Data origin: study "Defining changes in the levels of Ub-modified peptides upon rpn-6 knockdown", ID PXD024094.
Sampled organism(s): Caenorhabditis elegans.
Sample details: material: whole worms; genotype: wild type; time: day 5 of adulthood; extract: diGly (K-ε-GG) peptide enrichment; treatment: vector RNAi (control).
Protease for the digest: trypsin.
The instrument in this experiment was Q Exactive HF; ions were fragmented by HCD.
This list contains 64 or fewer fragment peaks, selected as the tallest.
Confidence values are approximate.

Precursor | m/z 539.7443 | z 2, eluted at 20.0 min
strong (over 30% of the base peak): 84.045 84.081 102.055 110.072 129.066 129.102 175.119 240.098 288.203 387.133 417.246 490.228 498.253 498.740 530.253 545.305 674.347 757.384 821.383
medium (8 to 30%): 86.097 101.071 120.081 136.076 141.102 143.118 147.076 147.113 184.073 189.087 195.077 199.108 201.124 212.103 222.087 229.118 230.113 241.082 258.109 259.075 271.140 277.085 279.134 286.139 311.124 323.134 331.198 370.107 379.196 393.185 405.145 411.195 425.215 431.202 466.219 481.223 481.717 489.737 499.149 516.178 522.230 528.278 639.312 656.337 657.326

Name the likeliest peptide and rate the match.
EQM[Oxidation]EQELR, 99%

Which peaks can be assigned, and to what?
674.347 y5, 240.098 b2-H2O, 175.119 y1, 288.203 y2, 545.305 y4, 417.246 y3, 821.383 y6, 387.133 b3-H2O, 757.384 y6-CH4SO, 84.045 E-H2O immonium, 102.055 a1, 258.109 b2, 86.097 L/I immonium, 656.337 y5-H2O, 379.196 y6-CH4SO^2, 411.195 y6^2, 277.085 int. M[Oxidation]E, 528.278 y4-NH3, 241.082 b2-NH3, 259.075 int. M[Oxidation]E-H2O, 466.219 y7-H2O^2, 101.071 Q immonium, 516.178 b4-H2O, 230.113 a2, 657.326 y5-NH3, 405.145 b3

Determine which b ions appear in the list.
b2 and b3.

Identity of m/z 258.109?
The m/z 258.109 peak is b2, meaning the first 2 residues (EQ), charge 1+.

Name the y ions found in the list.
y1, y2, y3, y4, y5 and y6.